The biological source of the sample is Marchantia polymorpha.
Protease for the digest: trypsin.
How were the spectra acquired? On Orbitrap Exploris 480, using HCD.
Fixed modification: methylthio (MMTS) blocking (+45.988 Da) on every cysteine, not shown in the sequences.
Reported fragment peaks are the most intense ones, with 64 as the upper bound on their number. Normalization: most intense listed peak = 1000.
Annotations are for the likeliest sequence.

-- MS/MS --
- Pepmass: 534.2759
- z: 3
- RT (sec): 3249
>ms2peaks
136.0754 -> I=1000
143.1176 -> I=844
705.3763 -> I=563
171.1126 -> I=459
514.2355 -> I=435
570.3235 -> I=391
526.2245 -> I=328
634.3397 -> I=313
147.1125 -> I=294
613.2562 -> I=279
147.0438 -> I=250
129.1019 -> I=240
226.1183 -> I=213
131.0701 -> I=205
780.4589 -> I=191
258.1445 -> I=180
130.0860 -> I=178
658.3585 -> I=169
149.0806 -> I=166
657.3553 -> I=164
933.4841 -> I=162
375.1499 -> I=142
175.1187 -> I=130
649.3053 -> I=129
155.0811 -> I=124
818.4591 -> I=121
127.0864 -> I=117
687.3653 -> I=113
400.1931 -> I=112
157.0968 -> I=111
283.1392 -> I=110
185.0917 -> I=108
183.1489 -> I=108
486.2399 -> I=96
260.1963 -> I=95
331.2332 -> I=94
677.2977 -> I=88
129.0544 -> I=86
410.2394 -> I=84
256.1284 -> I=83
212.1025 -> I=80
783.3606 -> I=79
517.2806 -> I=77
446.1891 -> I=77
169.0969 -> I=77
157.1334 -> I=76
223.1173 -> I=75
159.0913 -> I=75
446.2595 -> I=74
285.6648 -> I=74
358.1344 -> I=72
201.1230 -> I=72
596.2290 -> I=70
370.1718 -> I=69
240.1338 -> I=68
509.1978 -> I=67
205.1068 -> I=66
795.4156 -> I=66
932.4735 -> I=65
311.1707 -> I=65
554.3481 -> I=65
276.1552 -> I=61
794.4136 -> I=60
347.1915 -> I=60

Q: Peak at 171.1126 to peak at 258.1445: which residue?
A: Gap of 87.0319 observed, consistent with residue mass 87.0320 for serine (S).

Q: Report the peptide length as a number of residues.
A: 16 residues long.

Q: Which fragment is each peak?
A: 147.1125 (y1), 260.1963 (y2), 331.2332 (y3), 446.2595 (y4), 634.3397 (y6), 705.3763 (y7), 818.4591 (y8), 933.4841 (y9), 171.1126 (b2), 258.1445 (b3), 783.3606 (b8), 129.1019 (y1-H2O), 130.0860 (y1-NH3), 687.3653 (y7-H2O), 240.1338 (b3-H2O), 143.1176 (a2), 256.1284 (internal SPA), 283.1392 (internal PAN), 358.1344 (internal NQD), 370.1718 (internal SPAN), 375.1499 (internal ATSD), 526.2245 (internal PANQD)

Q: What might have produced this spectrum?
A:
* AVSPANQDIATSDAIK (99%)